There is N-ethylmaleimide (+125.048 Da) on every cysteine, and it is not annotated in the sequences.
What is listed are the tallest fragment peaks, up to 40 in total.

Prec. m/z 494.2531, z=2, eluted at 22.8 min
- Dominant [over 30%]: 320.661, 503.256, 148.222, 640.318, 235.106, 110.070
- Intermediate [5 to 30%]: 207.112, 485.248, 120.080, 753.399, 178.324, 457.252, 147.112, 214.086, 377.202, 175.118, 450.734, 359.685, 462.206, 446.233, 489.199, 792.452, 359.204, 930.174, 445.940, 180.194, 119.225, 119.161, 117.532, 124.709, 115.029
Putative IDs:
  SFLHGSPSR (almost certain, 99%)
Formula: C43H66N14O13
Calculated monoisotopic mass: 986.4934 Da
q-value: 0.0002
Precursor neutral mass: 986.492 Da
Termini: one end was not made by the enzyme
Order taken from the database: P7-S8
Peak assignments: y6++ at 320.661 | y5 at 503.256 | y6 at 640.318 | b2 at 235.106 | imm H at 110.070 | a2 at 207.112 | b4 at 485.248 | imm F at 120.080 | y7 at 753.399 | a4 at 457.252 | y7++ at 377.202 | y1 at 175.118 | y8++ at 450.734 | y4 at 446.233 | y3 at 359.204

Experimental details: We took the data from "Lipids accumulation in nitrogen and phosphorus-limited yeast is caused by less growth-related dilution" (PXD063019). Species in the dataset: Yarrowia lipolytica and Rhodotorula toruloides. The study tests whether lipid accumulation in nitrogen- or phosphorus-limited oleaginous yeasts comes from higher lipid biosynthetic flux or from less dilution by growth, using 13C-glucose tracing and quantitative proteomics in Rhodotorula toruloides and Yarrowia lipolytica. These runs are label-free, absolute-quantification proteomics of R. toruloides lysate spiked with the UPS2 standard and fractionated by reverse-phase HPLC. The protein sample was treated with trypsin for digestion. Acquired with HCD fragmentation.